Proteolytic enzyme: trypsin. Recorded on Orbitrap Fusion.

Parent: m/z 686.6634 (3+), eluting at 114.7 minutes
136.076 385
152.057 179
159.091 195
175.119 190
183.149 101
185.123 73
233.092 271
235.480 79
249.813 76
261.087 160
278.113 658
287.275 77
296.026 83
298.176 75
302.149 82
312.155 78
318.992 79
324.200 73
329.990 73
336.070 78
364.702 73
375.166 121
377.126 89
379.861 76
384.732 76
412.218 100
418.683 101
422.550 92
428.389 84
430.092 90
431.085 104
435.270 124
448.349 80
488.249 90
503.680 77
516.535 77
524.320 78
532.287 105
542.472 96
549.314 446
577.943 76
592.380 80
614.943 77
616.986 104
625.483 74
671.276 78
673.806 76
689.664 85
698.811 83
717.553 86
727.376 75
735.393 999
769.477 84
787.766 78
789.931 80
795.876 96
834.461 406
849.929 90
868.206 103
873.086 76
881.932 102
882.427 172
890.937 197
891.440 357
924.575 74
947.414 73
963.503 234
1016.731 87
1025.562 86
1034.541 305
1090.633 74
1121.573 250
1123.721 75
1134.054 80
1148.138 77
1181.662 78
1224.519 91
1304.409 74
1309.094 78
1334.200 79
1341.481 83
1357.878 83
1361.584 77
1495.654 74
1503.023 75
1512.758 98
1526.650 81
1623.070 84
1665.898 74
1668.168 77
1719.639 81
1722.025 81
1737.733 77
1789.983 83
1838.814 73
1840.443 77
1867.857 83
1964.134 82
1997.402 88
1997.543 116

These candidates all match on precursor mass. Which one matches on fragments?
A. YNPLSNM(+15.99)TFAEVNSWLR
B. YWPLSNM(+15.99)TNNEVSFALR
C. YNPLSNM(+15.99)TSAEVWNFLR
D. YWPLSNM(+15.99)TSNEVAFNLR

The answer is C, YNPLSNM(+15.99)TSAEVWNFLR. The b and y ion matches total 6 for A, 1 for B, 13 for C and 2 for D.

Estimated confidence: near certain, 99%
Peak annotations: 136.08 [immonium Y]; 159.09 [immonium W]; 175.12 [y1]; 261.09 [b2-NH3]; 278.11 [b2]; 298.18 [internal-PLS]; 375.17 [b3]; 412.22 [internal-NPLS]; 435.27 [y3]; 488.25 [b4]; 532.29 [y4-NH3]; 549.31 [y4]; 735.39 [y5]; 834.46 [y6]; 881.93 [y15-H2O²⁺]; 882.43 [y15-NH3²⁺]; 890.94 [y15²⁺]; 891.44 [y15²⁺ 13C]; 963.50 [y7]; 1034.54 [y8]; 1121.57 [y9]; 1224.52 [b11]